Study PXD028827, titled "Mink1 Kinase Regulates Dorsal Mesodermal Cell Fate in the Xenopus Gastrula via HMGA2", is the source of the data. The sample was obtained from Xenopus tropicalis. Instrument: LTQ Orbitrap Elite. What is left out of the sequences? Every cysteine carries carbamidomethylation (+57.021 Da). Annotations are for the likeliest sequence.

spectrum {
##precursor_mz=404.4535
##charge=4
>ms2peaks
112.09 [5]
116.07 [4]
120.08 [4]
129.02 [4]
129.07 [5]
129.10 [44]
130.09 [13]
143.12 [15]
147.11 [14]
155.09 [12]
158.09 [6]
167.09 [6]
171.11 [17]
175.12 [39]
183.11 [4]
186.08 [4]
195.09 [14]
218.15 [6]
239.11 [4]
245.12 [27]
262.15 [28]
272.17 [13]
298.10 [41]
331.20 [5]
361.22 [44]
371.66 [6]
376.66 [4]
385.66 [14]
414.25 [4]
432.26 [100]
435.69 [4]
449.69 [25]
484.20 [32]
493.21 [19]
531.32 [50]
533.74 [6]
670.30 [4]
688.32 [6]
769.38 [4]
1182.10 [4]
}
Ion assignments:
175.12,y1
262.15,y2
361.22,y3
432.26,y4
531.32,y5
298.10,b2
385.66,b6²⁺
449.69,b7²⁺
493.21,b8²⁺
158.09,y1-NH3
245.12,y2-NH3
414.25,y4-H2O
376.66,b6-H2O²⁺
484.20,b8-H2O²⁺
143.12,internal VA-CO
171.11,internal VA
239.11,internal HT
688.32,internal PHTHQS
112.09,imm(R-NH3)
Proposed sequence: HCPHTHQSVVAVSR
Certainty: high
Modifications: only the fixed ones
Calculated mass: 1613.7845 Da
Precursor mass error: +0.2 ppm
Neutral mass: 1613.785 Da